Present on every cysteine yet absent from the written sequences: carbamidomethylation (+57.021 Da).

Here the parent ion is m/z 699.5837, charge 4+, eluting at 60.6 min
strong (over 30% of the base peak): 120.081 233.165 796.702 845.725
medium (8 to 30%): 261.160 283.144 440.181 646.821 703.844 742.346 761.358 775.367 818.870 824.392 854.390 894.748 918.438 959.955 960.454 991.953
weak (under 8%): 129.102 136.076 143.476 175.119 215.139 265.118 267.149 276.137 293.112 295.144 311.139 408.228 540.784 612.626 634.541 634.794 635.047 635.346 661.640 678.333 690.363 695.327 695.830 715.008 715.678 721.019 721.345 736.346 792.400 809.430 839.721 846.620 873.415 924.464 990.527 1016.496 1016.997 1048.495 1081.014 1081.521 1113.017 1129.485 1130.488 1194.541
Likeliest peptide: LFFYEIM[+15.9949]KADDNPDRDW[+31.9898]FGVIR
Certainty: 85%
Competing matches: nothing close
Modified residues: oxidation on M7 and dioxidation on W17
Molecular formula: C128H183N31O38S
Precursor error: -0.1 ppm
From protein: Condensin complex subunit 1 (dpy-28, Q9U2M1)
Taxon: Caenorhabditis elegans
Residues the ladder does not order: P13-D14, W17-I21
Fragment ions:
845.73  y(20)+++
233.17  a(2)+
120.08  imm. F
796.70  y(19)+++
703.84  y(11)++
261.16  b(2)+
894.75  y(21)+++
854.39  y(14)++
960.45  b(7)+
283.14  int FY-CO
918.44  y(15)++
742.35  y(18)+++
761.36  y(12)++
818.87  y(13)++
959.96  y(16)-CH4SO++
991.95  y(16)++
646.82  y(10)++
440.18  int FYE
1017.00  y(17)-CH4SO++ M+1
175.12  y(1)+
136.08  imm. Y
311.14  int FY
540.78  y(8)++
1081.52  y(18)-CH4SO++ M+1
661.64  y(16)+++
1113.02  y(18)++
408.23  b(3)+
1048.50  y(17)++
1016.50  y(17)-CH4SO++
293.11  int YE
267.15  int FF-CO
809.43  y(6)+
635.05  y(20)++++ M+2
792.40  y(6)-NH3+
1081.01  y(18)-CH4SO++
1194.54  y(19)++
695.83  b(11)++ M+1
295.14  int FF
265.12  int YE-CO
612.63  y(15)+++
634.79  y(20)++++ M+1
634.54  y(20)++++
695.33  b(11)++
276.14  int M[+15.9949]K
924.46  y(7)+

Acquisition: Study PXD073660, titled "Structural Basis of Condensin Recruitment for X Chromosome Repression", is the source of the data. The sample comes from Caenorhabditis elegans. Conditions of this sample: treatment: BS3 cross-linking; dose: 0.5 mM BS3; extract: in-gel trypsin digest of cross-linked bands. Protease used: trypsin. Acquired on Orbitrap Ascend.